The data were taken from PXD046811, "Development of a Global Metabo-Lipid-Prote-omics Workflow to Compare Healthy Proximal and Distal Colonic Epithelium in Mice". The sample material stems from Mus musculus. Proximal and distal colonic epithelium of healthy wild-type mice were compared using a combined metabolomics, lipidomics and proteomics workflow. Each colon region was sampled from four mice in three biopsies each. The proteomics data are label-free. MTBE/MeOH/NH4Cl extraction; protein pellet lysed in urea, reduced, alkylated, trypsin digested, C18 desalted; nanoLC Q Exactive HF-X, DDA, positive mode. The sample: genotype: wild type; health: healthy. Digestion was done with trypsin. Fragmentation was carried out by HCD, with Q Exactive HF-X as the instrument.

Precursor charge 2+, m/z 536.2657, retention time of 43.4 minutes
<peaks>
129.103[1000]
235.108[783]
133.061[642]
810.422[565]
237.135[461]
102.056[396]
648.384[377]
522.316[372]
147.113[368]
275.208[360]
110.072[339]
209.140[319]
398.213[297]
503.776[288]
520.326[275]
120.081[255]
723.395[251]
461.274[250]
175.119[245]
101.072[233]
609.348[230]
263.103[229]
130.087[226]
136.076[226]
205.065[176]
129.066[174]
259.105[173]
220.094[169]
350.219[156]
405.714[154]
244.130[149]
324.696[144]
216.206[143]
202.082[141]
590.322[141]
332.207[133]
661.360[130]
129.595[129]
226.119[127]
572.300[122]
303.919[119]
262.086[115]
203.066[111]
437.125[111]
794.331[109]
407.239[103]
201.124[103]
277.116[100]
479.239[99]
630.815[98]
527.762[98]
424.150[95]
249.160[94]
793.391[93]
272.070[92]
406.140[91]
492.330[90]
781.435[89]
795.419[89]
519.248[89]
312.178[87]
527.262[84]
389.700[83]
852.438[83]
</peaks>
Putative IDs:
* HVIGLQM[+15.9949]GSN, 99%
Chemical formula: C44H74N14O15S
Precursor mass error: -1.0 ppm
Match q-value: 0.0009
Source protein: Transgelin (Tagln, P37804)
Location: 173-182
Measured neutral mass: 1070.517 Da
Order not fixed by the main ion series: H1-V2
Fragment ions:
133.061 y1
237.135 b2
648.384 b6
110.072 imm H
209.140 a2
398.213 b7²⁺
520.326 b5
101.072 imm Q
259.105 y3-H2O
220.094 y2
350.219 b3
324.696 b6²⁺
202.082 y2-H2O
332.207 b3-H2O
203.066 y2-NH3
407.239 b4
277.116 y3
527.762 precursor-H2O²⁺ isotope
424.150 y4
406.140 y4-H2O
492.330 a5
795.419 b7
527.262 precursor-H2O²⁺
389.700 b7-NH3²⁺
852.438 b8